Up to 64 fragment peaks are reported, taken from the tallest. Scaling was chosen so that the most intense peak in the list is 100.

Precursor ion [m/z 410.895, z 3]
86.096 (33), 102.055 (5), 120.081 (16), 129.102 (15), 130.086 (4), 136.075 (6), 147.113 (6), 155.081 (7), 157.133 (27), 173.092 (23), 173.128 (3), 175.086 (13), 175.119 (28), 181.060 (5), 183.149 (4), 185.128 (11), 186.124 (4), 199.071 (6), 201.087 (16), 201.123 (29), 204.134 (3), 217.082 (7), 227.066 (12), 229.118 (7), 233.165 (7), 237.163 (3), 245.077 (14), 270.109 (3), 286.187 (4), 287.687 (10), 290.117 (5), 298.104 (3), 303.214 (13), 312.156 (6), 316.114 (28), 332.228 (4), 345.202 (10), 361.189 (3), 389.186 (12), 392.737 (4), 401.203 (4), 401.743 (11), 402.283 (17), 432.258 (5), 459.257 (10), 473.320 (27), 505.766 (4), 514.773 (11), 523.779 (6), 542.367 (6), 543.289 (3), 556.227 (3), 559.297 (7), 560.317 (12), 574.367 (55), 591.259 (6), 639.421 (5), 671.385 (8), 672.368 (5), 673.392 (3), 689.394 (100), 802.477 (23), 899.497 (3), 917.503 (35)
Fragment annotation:
y1 175.119
y2 303.214
y3 402.283
y4 473.320
y4^2 237.163
y5 574.367
y5^2 287.687
y6 689.394
y6^2 345.202
y7 802.477
y7^2 401.743
y8 917.503
y8^2 459.257
y9^2 523.779
y10^2 559.297
b2 185.128
y2-NH3 286.187
y6-H2O 671.385
y6-NH3 672.368
y7-H2O^2 392.737
y8-H2O 899.497
y9-H2O^2 514.773
a2 157.133
internal TA-H2O 155.081
internal TA 173.092
internal DT-H2O 199.071
internal AE 201.087
internal DI-CO 201.123
internal DT 217.082
internal ED-H2O 227.066
internal DI 229.118
internal ED 245.077
internal AED-H2O 298.104
internal AED 316.114
internal IDTA 401.203
imm(L/I) 86.096
imm(E) 102.055
Possible identities:
- LAEDIDTAVKR: confident
Modifications: none; Molecular formula: C52H91N15O19; Calculated mass: 1229.6616 Da; Explained intensity: 79%; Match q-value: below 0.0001; Protein match: ATP-dependent zinc metalloprotease FTSH 2 (KIW84_072256, A0A9D4ZU44); Position in protein: 621-631; Protein's organism: Pisum sativum; Residues the ladder does not order: none

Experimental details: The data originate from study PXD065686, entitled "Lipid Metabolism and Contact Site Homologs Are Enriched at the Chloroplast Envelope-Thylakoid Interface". The sample derives from Lathyrus oleraceus. The sample: material: chloroplast membrane fraction; extract: sucrose gradient membrane fraction, in-gel tryptic digest. Cleavage enzyme: trypsin. Instrument used: Orbitrap Eclipse.